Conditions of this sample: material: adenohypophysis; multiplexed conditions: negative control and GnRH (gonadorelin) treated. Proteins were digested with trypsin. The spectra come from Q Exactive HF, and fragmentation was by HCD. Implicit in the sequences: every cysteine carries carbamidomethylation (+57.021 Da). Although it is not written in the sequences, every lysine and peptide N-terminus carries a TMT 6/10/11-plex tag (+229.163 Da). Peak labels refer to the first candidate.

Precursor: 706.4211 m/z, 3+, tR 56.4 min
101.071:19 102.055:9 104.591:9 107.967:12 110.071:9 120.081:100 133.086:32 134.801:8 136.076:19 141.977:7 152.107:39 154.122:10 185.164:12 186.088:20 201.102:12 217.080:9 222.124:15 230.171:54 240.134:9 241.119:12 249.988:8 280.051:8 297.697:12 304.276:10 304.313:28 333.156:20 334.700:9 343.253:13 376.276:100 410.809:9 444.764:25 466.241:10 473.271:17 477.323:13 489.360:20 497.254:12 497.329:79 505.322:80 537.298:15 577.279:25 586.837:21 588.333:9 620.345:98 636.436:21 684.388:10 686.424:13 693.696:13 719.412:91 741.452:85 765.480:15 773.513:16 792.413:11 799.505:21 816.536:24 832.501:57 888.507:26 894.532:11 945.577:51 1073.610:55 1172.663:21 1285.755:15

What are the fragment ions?
376.276	y1
505.322	y2
620.345	y3
719.412	y4
832.501	y5
945.577	y6
497.329	b3
741.452	b5
888.507	b6
1073.610	b8
1172.663	b9
1285.755	b10
186.088	int GQ
333.156	int FGQ
577.279	int PFFGQ
101.071	imm(Q)
102.055	imm(E)
120.081	imm(F)
230.171	tag ion

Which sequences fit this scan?
PGLPFFGQVLLVDEK - 99%

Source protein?
Alpha-1-macroglobulin (A1m, Q63041), residues 360 to 374; the same sequence is also encoded elsewhere (other genes: 1).

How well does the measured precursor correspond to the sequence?
Theoretical m/z 706.4185; mass error +3.6 ppm.

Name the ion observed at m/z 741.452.
The ion b5 accounts for m/z 741.452: the first 5 residues (PGLPF), charge 1+.